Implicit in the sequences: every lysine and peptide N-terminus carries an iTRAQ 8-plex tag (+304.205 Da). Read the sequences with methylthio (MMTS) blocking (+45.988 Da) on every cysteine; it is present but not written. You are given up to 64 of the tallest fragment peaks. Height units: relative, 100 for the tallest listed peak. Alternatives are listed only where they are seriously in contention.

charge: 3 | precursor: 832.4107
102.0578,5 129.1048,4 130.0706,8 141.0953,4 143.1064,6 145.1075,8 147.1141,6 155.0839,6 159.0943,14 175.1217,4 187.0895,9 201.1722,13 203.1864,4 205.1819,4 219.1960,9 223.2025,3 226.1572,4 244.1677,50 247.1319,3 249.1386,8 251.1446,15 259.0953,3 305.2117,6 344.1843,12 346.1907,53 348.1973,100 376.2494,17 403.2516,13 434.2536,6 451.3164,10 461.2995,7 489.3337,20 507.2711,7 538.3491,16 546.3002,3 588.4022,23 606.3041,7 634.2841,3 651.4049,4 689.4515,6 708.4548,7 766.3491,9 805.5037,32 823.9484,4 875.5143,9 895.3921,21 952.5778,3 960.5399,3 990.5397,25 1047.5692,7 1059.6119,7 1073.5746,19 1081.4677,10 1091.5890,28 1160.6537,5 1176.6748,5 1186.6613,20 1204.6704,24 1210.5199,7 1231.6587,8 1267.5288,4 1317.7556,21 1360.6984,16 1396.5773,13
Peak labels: 451.32 y1 | 538.35 y2 | 708.45 y4 | 805.50 y5 | 403.25 y5^2 | 952.58 y6 | 507.27 b2 | 766.35 b5 | 895.39 b6 | 1081.47 b7 | 1210.52 b8 | 1267.53 b9 | 1396.58 b10 | 159.09 imm W | 305.21 cleaved tag
ID: SDGSDEWEGEFFPGISK
Confidence: confident, 99%
Modifications: only the fixed ones
Elemental formula: C98[13C]14H163N25[15N]2O37
Theoretical neutral mass: 2494.2114 Da
Precursor error: -0.4 ppm
Matched intensity: 21%
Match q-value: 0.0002
Observed mass: 2494.210 Da

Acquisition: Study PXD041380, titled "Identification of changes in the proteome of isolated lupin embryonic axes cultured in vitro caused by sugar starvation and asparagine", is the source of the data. The study's record names Lupinus albus and Lupinus mutabilis. The study asks how sugar starvation and asparagine feeding change the proteome of lupin embryonic axes, with a focus on lipid breakdown, peroxisomes and autophagy. Embryonic axes of white lupin and Andean lupin were isolated from imbibed seeds and cultured for 96 h in the dark on Heller medium with or without 60 mM sucrose, each with or without 35 mM asparagine. Proteins were compared by multiplexed iTRAQ labelling in three independent experiments. Sample conditions: material: embryonic axes; time: 96 h in vitro culture; medium: Heller medium. Enzymatic digestion was performed using trypsin. The instrument was Q Exactive.